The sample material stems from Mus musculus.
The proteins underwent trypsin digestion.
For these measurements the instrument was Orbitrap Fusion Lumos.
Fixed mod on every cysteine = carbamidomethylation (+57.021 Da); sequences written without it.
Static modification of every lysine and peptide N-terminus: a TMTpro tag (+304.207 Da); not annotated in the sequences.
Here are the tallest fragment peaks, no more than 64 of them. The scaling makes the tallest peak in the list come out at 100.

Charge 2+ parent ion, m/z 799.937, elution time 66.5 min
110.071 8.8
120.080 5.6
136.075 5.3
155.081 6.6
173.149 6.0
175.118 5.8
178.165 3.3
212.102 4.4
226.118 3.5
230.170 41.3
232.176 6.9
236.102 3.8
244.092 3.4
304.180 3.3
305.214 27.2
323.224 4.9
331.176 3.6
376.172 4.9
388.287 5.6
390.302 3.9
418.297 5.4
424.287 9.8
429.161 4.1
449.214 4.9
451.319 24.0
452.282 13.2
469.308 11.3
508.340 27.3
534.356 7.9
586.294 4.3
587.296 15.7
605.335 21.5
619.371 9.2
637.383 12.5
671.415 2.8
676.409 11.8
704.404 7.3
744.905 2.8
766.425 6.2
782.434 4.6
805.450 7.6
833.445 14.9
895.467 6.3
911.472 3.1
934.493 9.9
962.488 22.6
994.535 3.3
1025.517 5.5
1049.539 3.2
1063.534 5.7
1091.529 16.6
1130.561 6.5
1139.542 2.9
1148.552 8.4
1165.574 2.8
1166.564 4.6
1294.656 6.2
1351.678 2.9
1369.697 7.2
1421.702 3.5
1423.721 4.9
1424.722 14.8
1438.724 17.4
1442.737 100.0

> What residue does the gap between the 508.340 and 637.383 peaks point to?
The distance between the peaks is 129.043, which fits the residue mass of glutamate (E), 129.043.

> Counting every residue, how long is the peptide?
It has 8 residues.

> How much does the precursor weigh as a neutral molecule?
(m/z − 1.00728) × 2 = 1597.859 Da.

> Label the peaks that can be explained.
451.319 is y1 +K | 508.340 is y2 +G | 637.383 is y3 +E | 766.425 is y4 +E | 895.467 is y5 +E | 994.535 is y6 +V | 452.282 is b1 +F | 605.335 is b2 +H[+15.9949] | 704.404 is b3 +V | 833.445 is b4 +E | 962.488 is b5 +E | 1091.529 is b6 +E | 1148.552 is b7 +G | 619.371 is y3-H2O | 424.287 is a1 | 676.409 is a3 | 805.450 is a4 | 934.493 is a5 | 1063.534 is a6 | 110.071 is Imm-H | 120.080 is Imm-F | 305.214 is whole tag

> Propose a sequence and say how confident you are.
FH[+15.9949]VEEEGK
ID confidence: fairly high, 90%
Runners-up: none

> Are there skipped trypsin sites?
It has none.

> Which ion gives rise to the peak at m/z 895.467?
Peak m/z 895.467 -> y5: the last 5 residues (EEEGK), charge 1+.

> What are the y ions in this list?
y1, y2, y3, y4, y5 and y6.